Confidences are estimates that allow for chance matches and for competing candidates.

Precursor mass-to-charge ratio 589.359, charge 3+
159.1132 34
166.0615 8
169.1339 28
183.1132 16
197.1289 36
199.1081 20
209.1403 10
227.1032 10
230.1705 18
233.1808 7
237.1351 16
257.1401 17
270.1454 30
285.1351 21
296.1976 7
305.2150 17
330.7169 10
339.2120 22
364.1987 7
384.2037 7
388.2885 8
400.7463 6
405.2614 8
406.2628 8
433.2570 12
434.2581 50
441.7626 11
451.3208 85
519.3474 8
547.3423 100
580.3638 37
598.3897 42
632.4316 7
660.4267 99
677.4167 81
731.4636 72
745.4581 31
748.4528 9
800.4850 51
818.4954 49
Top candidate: [+304.2071]-ELLASVTAPEK[+304.2071]
Estimated confidence: 99%
Formula: C67[13C]14H138N14[15N]4O24; Share of listed intensity explained: 68%; Species: Rattus norvegicus; Measured neutral mass: 1765.055 Da; Stretches of unproven order: V6-T7
Fragment matches: 199.11: int. PE-CO, 227.10: int. PE, 270.15: int. TAP, 305.22: cleaved tag, 339.21: y3++, 406.26: a1+, 434.26: b1+, 451.32: y1+, 519.35: a2+, 547.34: b2+, 580.36: y2+, 632.43: a3+, 660.43: b3+, 677.42: y3+, 731.46: b4+, 748.45: y4+, 800.49: b5-H2O+, 818.50: b5+

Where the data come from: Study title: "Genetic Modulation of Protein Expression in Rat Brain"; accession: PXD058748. Species: Rattus norvegicus. Conditions of this sample: material: whole brain. Peptides were generated by digestion with trypsin. Instrument: Orbitrap Fusion, HCD.